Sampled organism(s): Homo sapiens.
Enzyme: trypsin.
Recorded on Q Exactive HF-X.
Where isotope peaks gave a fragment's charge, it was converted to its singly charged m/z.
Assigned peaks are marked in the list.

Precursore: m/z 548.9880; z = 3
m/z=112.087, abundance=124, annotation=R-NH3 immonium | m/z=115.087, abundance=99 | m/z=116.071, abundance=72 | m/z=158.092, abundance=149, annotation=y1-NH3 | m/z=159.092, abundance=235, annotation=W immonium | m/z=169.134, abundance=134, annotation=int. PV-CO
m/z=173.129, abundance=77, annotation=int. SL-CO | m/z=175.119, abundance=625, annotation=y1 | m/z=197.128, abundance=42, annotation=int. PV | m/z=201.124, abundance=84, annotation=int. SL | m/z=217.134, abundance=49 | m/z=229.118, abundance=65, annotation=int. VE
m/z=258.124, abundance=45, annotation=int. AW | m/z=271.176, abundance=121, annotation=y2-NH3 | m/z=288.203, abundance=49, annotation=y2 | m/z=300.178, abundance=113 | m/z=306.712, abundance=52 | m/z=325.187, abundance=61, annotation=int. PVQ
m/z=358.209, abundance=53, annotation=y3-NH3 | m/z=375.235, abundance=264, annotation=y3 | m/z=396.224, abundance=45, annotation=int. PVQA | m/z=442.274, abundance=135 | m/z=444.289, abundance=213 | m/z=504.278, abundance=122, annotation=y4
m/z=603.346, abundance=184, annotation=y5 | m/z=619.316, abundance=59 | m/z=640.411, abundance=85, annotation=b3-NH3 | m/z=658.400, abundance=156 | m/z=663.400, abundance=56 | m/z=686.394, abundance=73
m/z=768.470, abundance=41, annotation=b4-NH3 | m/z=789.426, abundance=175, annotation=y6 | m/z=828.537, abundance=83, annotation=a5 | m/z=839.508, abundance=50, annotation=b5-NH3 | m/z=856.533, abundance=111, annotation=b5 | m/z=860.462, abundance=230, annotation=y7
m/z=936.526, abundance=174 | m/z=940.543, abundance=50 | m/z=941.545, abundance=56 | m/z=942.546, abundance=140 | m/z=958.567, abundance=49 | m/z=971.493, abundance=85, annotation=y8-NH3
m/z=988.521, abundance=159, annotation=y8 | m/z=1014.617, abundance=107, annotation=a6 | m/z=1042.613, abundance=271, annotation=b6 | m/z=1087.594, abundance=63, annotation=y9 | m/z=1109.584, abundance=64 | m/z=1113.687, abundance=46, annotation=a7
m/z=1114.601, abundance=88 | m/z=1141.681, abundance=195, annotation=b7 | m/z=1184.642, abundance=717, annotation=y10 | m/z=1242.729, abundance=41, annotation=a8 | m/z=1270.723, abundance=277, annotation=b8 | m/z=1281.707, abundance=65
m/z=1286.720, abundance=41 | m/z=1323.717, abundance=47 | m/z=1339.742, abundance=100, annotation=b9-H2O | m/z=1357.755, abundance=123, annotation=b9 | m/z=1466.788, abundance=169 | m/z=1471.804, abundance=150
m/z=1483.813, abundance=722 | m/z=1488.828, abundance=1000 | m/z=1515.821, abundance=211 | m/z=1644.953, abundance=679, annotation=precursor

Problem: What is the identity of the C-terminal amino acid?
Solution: Residue: arginine (R).

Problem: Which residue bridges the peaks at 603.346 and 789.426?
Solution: The two peaks differ by 186.080; this matches tryptophan (W), residue mass 186.079.

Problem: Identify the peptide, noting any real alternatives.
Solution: (tmtpro)-RPVQAWVESLR (very strong)

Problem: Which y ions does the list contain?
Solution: y1, y2, y3, y4, y5, y6, y7, y8, y9 and y10.

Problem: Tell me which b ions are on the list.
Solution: b5, b6, b7, b8 and b9.

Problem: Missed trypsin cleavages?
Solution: Missed cleavages: none.

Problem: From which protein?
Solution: Large ribosomal subunit protein uL4m (MRPL4, Q9BYD3), residues 60 to 70.